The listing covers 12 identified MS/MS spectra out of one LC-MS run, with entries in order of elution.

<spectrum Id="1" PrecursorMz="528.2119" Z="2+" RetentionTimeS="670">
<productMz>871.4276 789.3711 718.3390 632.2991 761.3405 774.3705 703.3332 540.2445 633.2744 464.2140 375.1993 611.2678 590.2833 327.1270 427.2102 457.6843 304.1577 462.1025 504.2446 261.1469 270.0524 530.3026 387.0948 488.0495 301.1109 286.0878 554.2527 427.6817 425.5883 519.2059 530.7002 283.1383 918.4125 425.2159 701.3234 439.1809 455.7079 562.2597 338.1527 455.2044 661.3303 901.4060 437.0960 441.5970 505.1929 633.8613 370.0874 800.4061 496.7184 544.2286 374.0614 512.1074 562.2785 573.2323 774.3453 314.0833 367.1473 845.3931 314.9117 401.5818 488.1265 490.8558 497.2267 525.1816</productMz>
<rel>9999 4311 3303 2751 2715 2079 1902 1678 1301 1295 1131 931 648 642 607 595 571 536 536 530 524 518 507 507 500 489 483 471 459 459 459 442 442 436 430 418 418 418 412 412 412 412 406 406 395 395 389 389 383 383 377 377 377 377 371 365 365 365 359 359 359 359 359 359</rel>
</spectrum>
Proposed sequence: M[+15.9949]M[+15.9949]GAEEAER - 0.90
Chemical formula: C39H66N12O18S2 | Source protein: enoyl-CoA hydratase (CCNA_00006, A0A0H3C490) | Position in protein: 169-177 | Residues whose order the peaks leave open: G3-A4, E8-R9
Identified fragments:
y2+ +ER	304.1577
y3+ +A	375.1993
y4+ +E	504.2446
y5+ +E	633.2744
y7+ +GA	761.3405
parent-H2O++	519.2059

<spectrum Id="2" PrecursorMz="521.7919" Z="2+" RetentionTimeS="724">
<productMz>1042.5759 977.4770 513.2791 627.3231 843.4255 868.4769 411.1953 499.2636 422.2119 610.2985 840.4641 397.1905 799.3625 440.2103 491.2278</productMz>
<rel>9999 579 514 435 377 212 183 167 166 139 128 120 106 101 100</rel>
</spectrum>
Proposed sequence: RAAEAQVAAR - 0.90
Chemical formula: C42H75N17O14 | Source protein: histidine kinase (CCNA_01777, A0A0H3C7D7) | Position in protein: 195-204 | Residues whose order the peaks leave open: R1-A5, V7-A9
Identified fragments:
b5+	499.2636
b6+ +Q	627.3231
b9+ +VAA	868.4769
b4-NH3+	411.1953
b6-NH3+	610.2985
a9+	840.4641
parent-NH3++	513.2791
parent+	1042.5759

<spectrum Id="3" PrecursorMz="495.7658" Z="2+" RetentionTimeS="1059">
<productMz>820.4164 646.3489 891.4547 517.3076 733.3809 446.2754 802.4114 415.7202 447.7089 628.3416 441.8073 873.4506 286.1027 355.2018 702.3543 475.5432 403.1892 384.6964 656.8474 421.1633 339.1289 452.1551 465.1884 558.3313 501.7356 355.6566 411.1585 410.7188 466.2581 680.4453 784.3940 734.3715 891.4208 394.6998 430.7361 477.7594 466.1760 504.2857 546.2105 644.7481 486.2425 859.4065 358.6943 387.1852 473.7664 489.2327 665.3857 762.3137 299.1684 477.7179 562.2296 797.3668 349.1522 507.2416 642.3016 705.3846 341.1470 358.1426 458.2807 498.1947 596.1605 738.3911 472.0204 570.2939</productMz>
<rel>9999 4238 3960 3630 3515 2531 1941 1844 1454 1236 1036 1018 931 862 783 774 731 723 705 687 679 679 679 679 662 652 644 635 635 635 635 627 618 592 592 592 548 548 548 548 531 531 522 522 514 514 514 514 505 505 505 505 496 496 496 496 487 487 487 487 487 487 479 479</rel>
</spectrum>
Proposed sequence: VASSEALSAR - 0.99
Chemical formula: C40H71N13O16 | Source protein: Acetylornithine deacetylase (CCNA_03746, A0A0H3CFT4) | Position in protein: 2-11 | Residues whose order the peaks leave open: L7-R10
Identified fragments:
y4+	446.2754
y5+ +A	517.3076
y6+ +E	646.3489
y7+ +S	733.3809
y8+ +S	820.4164
y8++	410.7188
y9+ +A	891.4547
y6-H2O+	628.3416
y8-H2O+	802.4114
y9-H2O+	873.4506

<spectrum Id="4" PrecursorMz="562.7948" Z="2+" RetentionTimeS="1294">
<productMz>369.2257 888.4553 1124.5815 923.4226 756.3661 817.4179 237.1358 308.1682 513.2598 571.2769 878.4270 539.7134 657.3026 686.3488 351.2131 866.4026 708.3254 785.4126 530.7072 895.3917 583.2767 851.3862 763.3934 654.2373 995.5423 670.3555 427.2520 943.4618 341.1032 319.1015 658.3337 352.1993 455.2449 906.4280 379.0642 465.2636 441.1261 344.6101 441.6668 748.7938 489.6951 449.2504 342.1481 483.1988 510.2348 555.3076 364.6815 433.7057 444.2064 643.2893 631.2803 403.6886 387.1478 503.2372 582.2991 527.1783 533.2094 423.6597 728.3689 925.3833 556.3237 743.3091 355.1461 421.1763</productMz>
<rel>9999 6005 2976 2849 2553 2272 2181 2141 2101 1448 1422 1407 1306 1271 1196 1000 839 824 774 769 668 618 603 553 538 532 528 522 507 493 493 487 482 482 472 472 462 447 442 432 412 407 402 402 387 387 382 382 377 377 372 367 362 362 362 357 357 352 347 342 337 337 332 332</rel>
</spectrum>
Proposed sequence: VHAFVSDPPR - 0.99
Chemical formula: C51H77N15O14 | Source protein: Pyocin large subunit family protein (CCNA_03826, A0A0H3CE66) | Position in protein: 107-116 | Residues whose order the peaks leave open: S6-D7, P8-R10
Identified fragments:
y3+ +PPR	369.2257
y5+ +SD	571.2769
y6+ +V	670.3555
y7+ +F	817.4179
y8+ +A	888.4553
y9++ +H	513.2598
b2+ +VH	237.1358
b3+ +A	308.1682
b4+ +F	455.2449
b7+ +VSD	756.3661
y3-H2O+	351.2131
y3-NH3+	352.1993
a7+	728.3689
parent+	1124.5815

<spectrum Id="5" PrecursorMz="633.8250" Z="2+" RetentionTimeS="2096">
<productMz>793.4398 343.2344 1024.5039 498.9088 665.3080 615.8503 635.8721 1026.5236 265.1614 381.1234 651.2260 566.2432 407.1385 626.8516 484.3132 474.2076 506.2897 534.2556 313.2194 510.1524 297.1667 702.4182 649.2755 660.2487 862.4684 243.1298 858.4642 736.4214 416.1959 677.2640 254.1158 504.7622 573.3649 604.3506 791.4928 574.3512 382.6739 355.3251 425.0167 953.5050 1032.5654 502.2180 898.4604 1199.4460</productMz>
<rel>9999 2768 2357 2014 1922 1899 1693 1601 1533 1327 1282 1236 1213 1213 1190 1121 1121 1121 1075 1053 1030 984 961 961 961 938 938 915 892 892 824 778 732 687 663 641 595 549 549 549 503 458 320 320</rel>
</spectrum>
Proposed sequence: ELAC[+57.0215]GYAEIIK - 0.90
Chemical formula: C56H91N13O18S | Source protein: 3-dehydroquinate synthase (aroB, B8H332) | Position in protein: 180-190 | Residues whose order the peaks leave open: E1-L2, A3-C4, A7-K11
Identified fragments:
y5+	573.3649
y6+ +Y	736.4214
y7+ +G	793.4398
y9+ +AC[+57.0215]	1024.5039
b2+ +EL	243.1298
b4+ +AC[+57.0215]	474.2076
y4-H2O+	484.3132
int. C[+57.0215]GY	381.1234

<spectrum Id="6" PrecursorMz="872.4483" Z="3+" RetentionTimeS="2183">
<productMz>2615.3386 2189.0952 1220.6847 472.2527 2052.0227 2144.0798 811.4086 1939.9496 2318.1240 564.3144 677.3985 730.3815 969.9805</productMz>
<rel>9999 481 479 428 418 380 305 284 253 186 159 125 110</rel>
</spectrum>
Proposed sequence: AILEHIEETETEPPLLGRDPAER - 0.90
Chemical formula: C113H183N31O40 | Source protein: FtsZ-localized protein A (fzlA, A0A0H3CDY2) | Position in protein: 72-94 | Residues whose order the peaks leave open: A1-L3, E7-E12, P13-D19, P20-R23
Identified fragments:
y4+	472.2527
y11+	1220.6847
y17++	969.9805
y18+ +I	2052.0227
y19+ +H	2189.0952
y20+ +E	2318.1240
b5+	564.3144
b6+ +I	677.3985
b19+	2144.0798
parent+	2615.3386

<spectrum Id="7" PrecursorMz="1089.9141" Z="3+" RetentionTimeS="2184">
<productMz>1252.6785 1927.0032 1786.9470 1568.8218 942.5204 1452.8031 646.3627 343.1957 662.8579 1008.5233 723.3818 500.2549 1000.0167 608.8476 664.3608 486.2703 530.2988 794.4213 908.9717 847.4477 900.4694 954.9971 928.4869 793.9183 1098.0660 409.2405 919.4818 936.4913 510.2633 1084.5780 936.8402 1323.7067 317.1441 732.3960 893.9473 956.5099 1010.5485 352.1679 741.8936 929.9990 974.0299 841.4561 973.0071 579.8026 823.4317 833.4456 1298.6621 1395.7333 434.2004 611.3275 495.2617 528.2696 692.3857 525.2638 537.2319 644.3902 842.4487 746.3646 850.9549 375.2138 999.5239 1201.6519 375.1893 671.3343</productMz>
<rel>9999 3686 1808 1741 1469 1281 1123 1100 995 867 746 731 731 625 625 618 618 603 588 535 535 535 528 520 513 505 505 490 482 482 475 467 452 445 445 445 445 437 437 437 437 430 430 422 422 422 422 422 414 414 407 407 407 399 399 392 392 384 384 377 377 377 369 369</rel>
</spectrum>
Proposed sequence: SALAFRPQTQVQTASLSSAAPAAANANLGVAQR - 0.90
Chemical formula: C139H231N45O46 | Source protein: Localization factor PodJL (podJ, B8GXA0) | Position in protein: 890-922 | Residues whose order the peaks leave open: S1-A4, F5-R6, P7-Q12, T13-S15, S18-A19, P21-A22, N25-L28, G29-R33
Identified fragments:
y5+	530.2988
y9+	942.5204
y11+ +AA	1084.5780
y13+ +PA	1252.6785
y14+ +A	1323.7067
y17+ +SSA	1568.8218
y18++ +L	841.4561
b4+	343.1957
b6+ +FR	646.3627
b12++	664.3608
b15++ +TAS	793.9183
b17+ +LS	1786.9470
b19++ +SA	973.0071
b20++ +A	1008.5233
y16-H2O++	732.3960
b14-NH3++	741.8936
b18-H2O++	928.4869
b19-H2O+	1927.0032
b20-H2O++	999.5239
b20-NH3++	1000.0167
int. SSAA	317.1441
int. SLSS	375.1893
int. AFR	375.2138
b15++ iso1	794.4213

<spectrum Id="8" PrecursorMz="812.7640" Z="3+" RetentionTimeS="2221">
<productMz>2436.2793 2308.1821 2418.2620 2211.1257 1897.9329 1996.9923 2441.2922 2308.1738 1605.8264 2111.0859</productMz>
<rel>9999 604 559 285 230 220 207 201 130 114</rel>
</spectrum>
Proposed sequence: KPTLVYEERPVELLYSTGADR - 0.90
Chemical formula: C109H174N28O35 | Source protein: Outer membrane protein assembly factor BamD (bamD, Q9A6U9) | Position in protein: 31-51 | Residues whose order the peaks leave open: T3-L4, Y6-E7, E8-R21
Identified fragments:
y14+	1605.8264
y16+ +YE	1897.9329
y17+ +V	1996.9923
y19+ +TL	2211.1257
y20+ +P	2308.1821
parent+	2436.2793

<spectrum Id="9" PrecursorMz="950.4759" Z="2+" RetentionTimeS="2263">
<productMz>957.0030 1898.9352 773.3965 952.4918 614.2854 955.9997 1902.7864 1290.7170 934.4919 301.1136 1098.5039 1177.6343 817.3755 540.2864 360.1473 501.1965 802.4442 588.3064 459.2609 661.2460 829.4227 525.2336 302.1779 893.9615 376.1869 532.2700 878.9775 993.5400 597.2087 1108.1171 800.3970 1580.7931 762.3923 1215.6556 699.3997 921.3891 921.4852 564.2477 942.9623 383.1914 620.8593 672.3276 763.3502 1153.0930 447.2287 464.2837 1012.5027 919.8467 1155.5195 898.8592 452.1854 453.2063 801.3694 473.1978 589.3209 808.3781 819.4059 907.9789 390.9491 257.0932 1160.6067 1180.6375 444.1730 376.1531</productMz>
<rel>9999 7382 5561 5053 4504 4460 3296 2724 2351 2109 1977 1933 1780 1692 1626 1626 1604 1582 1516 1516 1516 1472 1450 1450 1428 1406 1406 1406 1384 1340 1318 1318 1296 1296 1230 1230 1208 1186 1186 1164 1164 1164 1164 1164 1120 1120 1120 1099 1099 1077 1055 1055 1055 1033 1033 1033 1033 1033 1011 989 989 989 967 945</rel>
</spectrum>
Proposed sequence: GEDAAGLADQGLTLENVAR - 0.90
Chemical formula: C78H130N24O31 | Source protein: citrate synthase (unknown stereospecificity) (CCNA_03758, A0A0H3CD20) | Position in protein: 93-111 | Residues whose order the peaks leave open: G1-A5, D9-L12, T13-L14, N16-R19
Identified fragments:
y4+	459.2609
y5+ +E	588.3064
y7+ +TL	802.4442
y11+	1215.6556
b5+	444.1730
b6+ +G	501.1965
b7+ +L	614.2854
b12+	1098.5039
a6+	473.1978

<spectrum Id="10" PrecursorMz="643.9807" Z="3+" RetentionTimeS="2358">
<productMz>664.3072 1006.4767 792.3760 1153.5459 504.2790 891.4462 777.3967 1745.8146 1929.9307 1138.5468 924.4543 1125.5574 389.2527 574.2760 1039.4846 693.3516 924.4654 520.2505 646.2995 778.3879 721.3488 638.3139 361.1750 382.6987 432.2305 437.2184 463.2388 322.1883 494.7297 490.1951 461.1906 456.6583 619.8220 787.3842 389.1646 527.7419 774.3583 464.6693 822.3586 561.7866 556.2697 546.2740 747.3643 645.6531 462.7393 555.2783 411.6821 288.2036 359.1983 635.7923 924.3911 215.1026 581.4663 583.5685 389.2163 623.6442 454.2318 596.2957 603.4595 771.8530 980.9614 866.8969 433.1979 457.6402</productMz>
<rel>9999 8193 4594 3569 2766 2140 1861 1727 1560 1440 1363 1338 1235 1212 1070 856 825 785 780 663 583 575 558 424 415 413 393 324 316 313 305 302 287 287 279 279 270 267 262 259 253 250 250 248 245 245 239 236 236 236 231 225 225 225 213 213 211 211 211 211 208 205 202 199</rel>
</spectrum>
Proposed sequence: IAHDHFAVDFIC[+57.0215]DTLR - 0.99
Chemical formula: C86H128N24O25S | Source protein: Chemotaxis motA protein (motA, A0A0H3C5K4) | Position in protein: 118-133 | Residues whose order the peaks leave open: I1-A2, L15-R16
Identified fragments:
y2+ +LR	288.2036
y3+ +T	389.2527
y4+ +D	504.2790
y5+ +C[+57.0215]	664.3072
y6+ +I	777.3967
y7+ +F	924.4654
y7++	462.7393
y8+ +D	1039.4846
y8++	520.2505
y9+ +V	1138.5468
y12++ +HFA	747.3643
y14+ +HD	1745.8146
b3+ +IAH	322.1883
b4+ +D	437.2184
b5+ +H	574.2760
b6+ +F	721.3488
b6++	361.1750
b7+ +A	792.3760
b8+ +V	891.4462
b9+ +D	1006.4767
b10+ +F	1153.5459
y5-H2O+	646.2995
y10-H2O++	596.2957
b5-H2O+	556.2697
b7-H2O+	774.3583
b9-H2O++	494.7297
a6+	693.3516
a10+	1125.5574
parent-NH3+++	638.3139
parent+	1929.9307
int. VD	215.1026
int. AHDH	461.1906
int. IC[+57.0215]DT	490.1951

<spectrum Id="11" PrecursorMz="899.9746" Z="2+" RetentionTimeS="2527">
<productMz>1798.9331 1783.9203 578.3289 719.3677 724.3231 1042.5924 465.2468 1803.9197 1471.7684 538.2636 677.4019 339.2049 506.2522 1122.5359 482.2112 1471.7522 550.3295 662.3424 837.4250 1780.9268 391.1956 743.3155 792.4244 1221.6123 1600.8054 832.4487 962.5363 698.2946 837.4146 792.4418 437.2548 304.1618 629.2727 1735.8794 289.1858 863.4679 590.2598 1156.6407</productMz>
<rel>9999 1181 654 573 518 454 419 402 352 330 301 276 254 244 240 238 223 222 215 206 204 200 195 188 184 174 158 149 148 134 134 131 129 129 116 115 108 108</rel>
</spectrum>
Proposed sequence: VVEHLVDAVLSFEGER - 0.99
Chemical formula: C80H127N21O26 | Source protein: DNA repair protein RadA (radA, A0A0H3C7A4) | Position in protein: 227-242 | Residues whose order the peaks leave open: S11-G14, E15-R16
Identified fragments:
y2+ +ER	304.1618
y6+	724.3231
y7+ +L	837.4146
y10+ +DAV	1122.5359
y11+ +V	1221.6123
y13+ +HL	1471.7522
y14+ +E	1600.8054
b4+	465.2468
b5+ +L	578.3289
b6+ +V	677.4019
b7+ +D	792.4244
b8+ +A	863.4679
b9+ +V	962.5363
parent+	1798.9331

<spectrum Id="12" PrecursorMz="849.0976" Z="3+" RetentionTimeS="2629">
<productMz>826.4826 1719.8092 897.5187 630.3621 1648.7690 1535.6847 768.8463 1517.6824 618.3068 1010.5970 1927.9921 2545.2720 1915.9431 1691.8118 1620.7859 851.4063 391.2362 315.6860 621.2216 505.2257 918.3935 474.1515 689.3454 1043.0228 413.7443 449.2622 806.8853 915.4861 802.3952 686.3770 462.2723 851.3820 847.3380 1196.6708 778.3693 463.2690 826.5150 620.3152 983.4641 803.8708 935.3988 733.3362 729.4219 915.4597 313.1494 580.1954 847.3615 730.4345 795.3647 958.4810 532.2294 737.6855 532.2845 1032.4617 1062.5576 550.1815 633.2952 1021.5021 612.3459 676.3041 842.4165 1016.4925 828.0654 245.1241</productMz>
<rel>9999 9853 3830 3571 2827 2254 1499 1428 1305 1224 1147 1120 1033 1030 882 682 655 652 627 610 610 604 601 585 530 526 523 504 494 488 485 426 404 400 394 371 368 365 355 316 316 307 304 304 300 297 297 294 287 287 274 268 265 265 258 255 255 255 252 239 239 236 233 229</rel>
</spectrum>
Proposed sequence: SSSDKIPSLFGDDDALAPVPAAPFK - 0.99
Chemical formula: C115H177N27O38 | Source protein: DNA topoisomerase 4 subunit B (parE, O54479) | Position in protein: 2-26 | Residues whose order the peaks leave open: S1-K5, P7-S8, G11-D13, D14-A15, P20-A21, P23-K25
Identified fragments:
y3+ +PFK	391.2362
y4+ +A	462.2723
y6+ +PA	630.3621
y6++	315.6860
y7+ +V	729.4219
y8+ +P	826.4826
y8++	413.7443
y9+ +A	897.5187
y9++	449.2622
y10+ +L	1010.5970
y12+ +DA	1196.6708
y19+	1927.9921
b5+	505.2257
b6+ +I	618.3068
b8+ +PS	802.3952
b9+ +L	915.4861
b10+ +F	1062.5576
b15+	1535.6847
b16+ +L	1648.7690
b17+ +A	1719.8092
b19+ +PV	1915.9431
b19++	958.4810
b15-H2O+	1517.6824
b17-H2O++	851.4063
a16+	1620.7859
a17+	1691.8118
parent+	2545.2720

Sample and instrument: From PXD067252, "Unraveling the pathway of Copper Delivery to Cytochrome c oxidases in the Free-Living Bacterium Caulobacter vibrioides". Sample organism: Caulobacter vibrioides NA1000. Sample conditions: strain: NA1000; material: whole cells. enzyme=trypsin. The peptides were measured on timsTOF Pro.